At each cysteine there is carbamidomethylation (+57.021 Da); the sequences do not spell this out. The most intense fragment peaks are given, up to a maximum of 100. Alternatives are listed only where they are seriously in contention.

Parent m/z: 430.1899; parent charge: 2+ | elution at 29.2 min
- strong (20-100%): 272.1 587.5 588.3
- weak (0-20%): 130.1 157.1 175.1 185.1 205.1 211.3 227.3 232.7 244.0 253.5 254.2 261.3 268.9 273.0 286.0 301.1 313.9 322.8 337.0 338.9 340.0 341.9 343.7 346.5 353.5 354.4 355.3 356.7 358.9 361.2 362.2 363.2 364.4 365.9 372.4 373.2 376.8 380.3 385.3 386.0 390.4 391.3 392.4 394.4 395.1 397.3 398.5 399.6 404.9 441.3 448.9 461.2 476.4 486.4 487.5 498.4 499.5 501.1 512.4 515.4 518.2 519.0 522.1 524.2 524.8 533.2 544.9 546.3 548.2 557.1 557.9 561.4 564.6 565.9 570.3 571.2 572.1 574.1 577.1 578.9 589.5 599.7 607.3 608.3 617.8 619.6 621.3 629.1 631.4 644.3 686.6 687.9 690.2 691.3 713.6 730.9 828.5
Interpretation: M[+15.9949]HSSEPR
Chance of being right: 80%
Peak identities: y1 175.1 | y2-H2O 254.2 | y2 272.1 | b4-H2O 441.3 | b5-H2O 570.3 | b5-H2O M+1 571.2 | b5 588.3 | b5 M+1 589.5

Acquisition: Species: Bos taurus. The peptides result from digestion with trypsin. Measured on LTQ Orbitrap (CID). Low-resolution MS/MS; allow 0.5 m/z on fragment masses.